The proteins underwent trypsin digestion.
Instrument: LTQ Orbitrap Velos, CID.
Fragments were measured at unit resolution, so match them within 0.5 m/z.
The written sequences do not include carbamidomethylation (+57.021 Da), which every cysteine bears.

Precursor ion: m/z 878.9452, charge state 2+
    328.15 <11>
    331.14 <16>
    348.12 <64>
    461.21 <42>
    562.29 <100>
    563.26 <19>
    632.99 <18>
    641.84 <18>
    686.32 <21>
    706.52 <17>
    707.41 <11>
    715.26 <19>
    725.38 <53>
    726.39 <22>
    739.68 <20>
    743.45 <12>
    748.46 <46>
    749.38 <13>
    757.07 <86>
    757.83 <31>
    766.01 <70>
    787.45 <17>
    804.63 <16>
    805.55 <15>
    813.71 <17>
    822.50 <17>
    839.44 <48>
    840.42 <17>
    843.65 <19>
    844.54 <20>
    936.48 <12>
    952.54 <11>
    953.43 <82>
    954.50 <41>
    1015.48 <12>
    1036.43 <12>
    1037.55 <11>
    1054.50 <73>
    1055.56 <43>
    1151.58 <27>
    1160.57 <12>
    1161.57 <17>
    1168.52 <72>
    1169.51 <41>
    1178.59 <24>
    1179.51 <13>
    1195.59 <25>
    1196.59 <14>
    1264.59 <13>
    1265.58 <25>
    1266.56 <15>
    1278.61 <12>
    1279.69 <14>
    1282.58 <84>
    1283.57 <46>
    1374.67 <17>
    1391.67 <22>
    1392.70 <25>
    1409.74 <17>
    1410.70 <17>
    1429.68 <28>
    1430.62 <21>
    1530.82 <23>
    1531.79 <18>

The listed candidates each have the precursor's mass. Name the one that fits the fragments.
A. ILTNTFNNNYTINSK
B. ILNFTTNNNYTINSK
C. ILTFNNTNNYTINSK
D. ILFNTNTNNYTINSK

Candidate C.

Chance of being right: 0.99
Annotation:
ion	m/z
b3	328.15
y3-NH3	331.14
y3	348.12
y4	461.21
y5	562.29
y5 isotope	563.26
y11++	641.84
b6-NH3	686.32
y12++	715.26
y6	725.38
y6 isotope	726.39
y13++	766.01
b7-NH3	787.45
y14++	822.50
y7	839.44
y7 isotope	840.42
y8	953.43
y8 isotope	954.50
b9-NH3	1015.48
y9	1054.50
y9 isotope	1055.56
y10	1168.52
y10 isotope	1169.51
b10-NH3	1178.59
b10-NH3 isotope	1179.51
b10	1195.59
b10 isotope	1196.59
y11-H2O	1264.59
y11-NH3	1265.58
y11-NH3 isotope	1266.56
b11-H2O	1278.61
y11	1282.58
y11 isotope	1283.57
b12-H2O	1391.67
b12-NH3	1392.70
b12	1409.74
b12 isotope	1410.70
y12	1429.68
y12 isotope	1430.62
y13	1530.82
y13 isotope	1531.79